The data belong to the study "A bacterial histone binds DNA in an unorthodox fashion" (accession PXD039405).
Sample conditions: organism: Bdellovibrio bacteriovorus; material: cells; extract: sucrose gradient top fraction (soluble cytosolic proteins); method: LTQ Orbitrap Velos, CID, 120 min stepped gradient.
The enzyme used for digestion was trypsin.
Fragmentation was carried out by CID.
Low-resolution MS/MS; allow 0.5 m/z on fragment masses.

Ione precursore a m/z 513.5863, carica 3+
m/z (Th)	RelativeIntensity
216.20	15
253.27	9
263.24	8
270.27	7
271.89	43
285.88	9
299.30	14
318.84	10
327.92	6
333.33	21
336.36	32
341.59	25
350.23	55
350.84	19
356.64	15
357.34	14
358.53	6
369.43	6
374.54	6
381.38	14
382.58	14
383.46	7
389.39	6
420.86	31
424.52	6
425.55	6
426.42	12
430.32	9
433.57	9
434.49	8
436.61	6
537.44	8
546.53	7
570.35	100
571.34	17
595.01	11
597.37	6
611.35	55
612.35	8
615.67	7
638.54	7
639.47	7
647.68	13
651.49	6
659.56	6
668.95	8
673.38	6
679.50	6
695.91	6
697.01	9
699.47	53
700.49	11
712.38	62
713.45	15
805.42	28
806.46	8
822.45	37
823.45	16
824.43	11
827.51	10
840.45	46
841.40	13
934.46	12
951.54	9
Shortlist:
1. IRSNVEQTYDGEK - very high, 99%
Modified residues: none; Precursor error: -0.1 ppm; Share of listed intensity explained: 54%; Bond coverage: 9 of 12; Neutral mass: 1537.737 Da; Stretches of unproven order: I1-R2, N4-V5, G11-E12
Peak annotations:
253.27,b2-17
270.27,b2
285.88,b5(2+)
333.33,y3
350.23,b6(2+)
356.64,y6(2+)
357.34,b3
420.86,y7(2+)
430.32,y4-18
537.44,b9-18(2+)
546.53,b9(2+)
570.35,b5
571.34,b5+i
595.01,b10-18(2+)
611.35,y5
612.35,y5+i
697.01,b12(2+)
699.47,b6
700.49,b6+i
712.38,y6
827.51,b7
840.45,y7
841.40,y7+i